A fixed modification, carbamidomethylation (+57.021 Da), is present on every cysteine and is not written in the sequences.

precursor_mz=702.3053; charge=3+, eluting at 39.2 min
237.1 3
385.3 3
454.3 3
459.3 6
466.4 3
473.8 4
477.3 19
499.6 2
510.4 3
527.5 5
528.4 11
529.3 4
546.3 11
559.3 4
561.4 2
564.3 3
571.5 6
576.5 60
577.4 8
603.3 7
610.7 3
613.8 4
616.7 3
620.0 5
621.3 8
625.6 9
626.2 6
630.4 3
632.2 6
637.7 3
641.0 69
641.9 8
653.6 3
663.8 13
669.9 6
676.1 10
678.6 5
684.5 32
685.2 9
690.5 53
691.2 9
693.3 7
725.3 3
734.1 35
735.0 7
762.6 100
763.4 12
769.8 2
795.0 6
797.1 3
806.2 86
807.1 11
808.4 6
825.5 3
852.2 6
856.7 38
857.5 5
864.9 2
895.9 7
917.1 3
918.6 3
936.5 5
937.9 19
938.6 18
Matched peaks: 477.3 b4-18; 576.5 y10^2+; 625.6 y16^3+; 641.0 y11^2+; 734.1 y12^2+; 762.6 y13^2+; 806.2 y14^2+; 825.5 b7; 856.7 y15^2+
Best hit: ETYTSGWEPFSDRGEMGR (99%)
PTMs: none
Elemental formula: C90H129N25O32S
Error: -0.7 ppm
Matched intensity: 51%
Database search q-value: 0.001
Taxon: Trypanosoma brucei
Measured neutral mass: 2103.894 Da

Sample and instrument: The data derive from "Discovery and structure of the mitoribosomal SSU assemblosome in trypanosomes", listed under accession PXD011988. The material is from Trypanosoma brucei brucei TREU927. Sample details: strain: TREU927; material: affinity-purified mitoribosomal small subunit assembly intermediate. Digestion of the proteins employed trypsin. Run on LTQ Orbitrap Elite. Fragments were measured at unit resolution, so match them within 0.5 m/z.